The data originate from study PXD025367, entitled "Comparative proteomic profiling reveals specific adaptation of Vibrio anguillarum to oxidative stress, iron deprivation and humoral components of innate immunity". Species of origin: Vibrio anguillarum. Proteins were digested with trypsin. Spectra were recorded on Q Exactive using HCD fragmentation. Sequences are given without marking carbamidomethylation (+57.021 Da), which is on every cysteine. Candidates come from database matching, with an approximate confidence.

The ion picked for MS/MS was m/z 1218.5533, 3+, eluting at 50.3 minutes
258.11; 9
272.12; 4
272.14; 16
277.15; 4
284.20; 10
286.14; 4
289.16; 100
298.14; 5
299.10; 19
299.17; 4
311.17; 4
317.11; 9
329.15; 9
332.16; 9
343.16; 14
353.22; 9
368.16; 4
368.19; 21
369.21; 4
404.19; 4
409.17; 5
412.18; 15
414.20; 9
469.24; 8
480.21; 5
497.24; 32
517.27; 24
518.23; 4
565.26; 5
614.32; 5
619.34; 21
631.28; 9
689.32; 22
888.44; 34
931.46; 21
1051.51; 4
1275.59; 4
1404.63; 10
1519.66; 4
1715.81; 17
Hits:
1. VAINDSLYGVGFYEGEFTTADEGTADNKGDLDNR [90%]
Calculated mass: 3652.6441 Da
Intensity explained: 55%
Bonds covered: 9 of 33
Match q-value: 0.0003
Protein's organism: Vibrio anguillarum
Observed mass: 3652.638 Da
Peak assignments: 272.14 (y2-NH3+), 277.15 (int. LY), 284.20 (b3+), 286.14 (int. GDL), 289.16 (y2+), 299.10 (int. NDS-H2O), 299.17 (int. AIN), 317.11 (int. NDS), 343.16 (int. IND), 368.16 (int. GFY), 404.19 (y3+), 414.20 (int. AIND), 517.27 (y4+), 689.32 (y6+), 931.46 (y8+), 1275.59 (y12+), 1404.63 (y13+), 1519.66 (y14+)